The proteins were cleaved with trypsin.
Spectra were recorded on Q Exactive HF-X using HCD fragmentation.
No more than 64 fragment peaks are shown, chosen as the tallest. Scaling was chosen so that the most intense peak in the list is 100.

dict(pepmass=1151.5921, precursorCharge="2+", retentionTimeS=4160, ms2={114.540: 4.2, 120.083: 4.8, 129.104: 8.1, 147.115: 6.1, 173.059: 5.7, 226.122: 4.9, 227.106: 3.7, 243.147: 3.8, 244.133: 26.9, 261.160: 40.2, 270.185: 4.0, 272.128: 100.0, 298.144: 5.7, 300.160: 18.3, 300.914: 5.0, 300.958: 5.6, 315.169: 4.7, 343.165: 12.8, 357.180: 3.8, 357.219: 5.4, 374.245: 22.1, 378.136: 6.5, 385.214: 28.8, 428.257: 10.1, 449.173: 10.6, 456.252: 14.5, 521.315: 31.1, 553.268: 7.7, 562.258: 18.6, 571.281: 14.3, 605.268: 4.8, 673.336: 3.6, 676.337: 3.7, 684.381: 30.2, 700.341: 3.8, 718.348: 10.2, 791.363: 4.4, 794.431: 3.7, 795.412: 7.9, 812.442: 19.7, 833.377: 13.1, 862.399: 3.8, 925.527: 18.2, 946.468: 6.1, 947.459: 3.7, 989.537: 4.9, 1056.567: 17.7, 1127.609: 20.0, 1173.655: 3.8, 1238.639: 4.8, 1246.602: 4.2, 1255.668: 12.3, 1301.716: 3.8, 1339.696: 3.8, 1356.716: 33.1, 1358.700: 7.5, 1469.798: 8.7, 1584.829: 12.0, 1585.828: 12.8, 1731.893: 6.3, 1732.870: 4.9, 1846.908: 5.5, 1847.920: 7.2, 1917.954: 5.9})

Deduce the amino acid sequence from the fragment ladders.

The 2+ precursor at m/z 1151.5921 corresponds to a neutral mass of 2301.170 Da.

y series, reading in from the C-terminus, initial value water plus a proton (19.018):
y1 147.115: +128.097 = K
y2 261.160: +114.045 = N
y3 374.245: +113.085 = L/I
y4 521.315: +147.070 = F
y5 684.381: +163.066 = Y
y6 812.442: +128.061 = Q
y7 925.527: +113.085 = L/I
y8 1056.567: +131.040 = M
y9 1127.609: +71.042 = A
y10 1255.668: +128.059 = Q
y11 1356.716: +101.048 = T
y12 1469.798: +113.082 = L/I
y13 1584.829: +115.031 = D
y14 1731.893: +147.064 = F
y? 1917.954: +186.061 = perhaps W, or A + D, or E + G (order unknown)
Difference between MH+ and the last y ion: 384.22 = residues not identified by this step

b series, read from the N-terminus, starting from a proton (1.007):
b2 173.059: +172.052 = perhaps D + G (order unknown)
b3 272.128: +99.069 = V
b4 385.214: +113.086 = L/I
b5 456.252: +71.038 = A
b6 571.281: +115.029 = D
b7 718.348: +147.067 = F
b8 833.377: +115.029 = D
b9 946.468: +113.091 = L/I
b? 1246.602: +300.134 = perhaps H + Y, or N + W (order unknown)

Together the steps give {172.052}VLADFDLTQAMLQYFLNK, with each open stretch written as its mass. L = Leu or Ile.

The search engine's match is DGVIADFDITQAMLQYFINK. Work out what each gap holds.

Gap 172.052 -> DG (172.048)
Its calculated mass is 2301.135 Da, and the precursor gives 2301.170.

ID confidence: confident, 99%
What each peak is: imm. F at 120.083; y1-H2O at 129.104; y1 at 147.115; b2 at 173.059; y2-H2O at 243.147; a3 at 244.133; y2 at 261.160; int. GVI at 270.185; b3 at 272.128; int. IAD at 300.160; y3-NH3 at 357.219; y3 at 374.245; int. DFD at 378.136; b4 at 385.214; a5 at 428.257; int. ADFD at 449.173; b5 at 456.252; y4 at 521.315; b6-H2O at 553.268; b6 at 571.281; y5 at 684.381; b7-H2O at 700.341; b7 at 718.348; y6-NH3 at 795.412; y6 at 812.442; b8 at 833.377; y7 at 925.527; b9 at 946.468; y8 at 1056.567; y9 at 1127.609; y10-NH3 at 1238.639; b12 at 1246.602; y10 at 1255.668; y11-NH3 at 1339.696; y11 at 1356.716; y12 at 1469.798; y13 at 1584.829; y13 isotope at 1585.828; y14 at 1731.893; y16 at 1917.954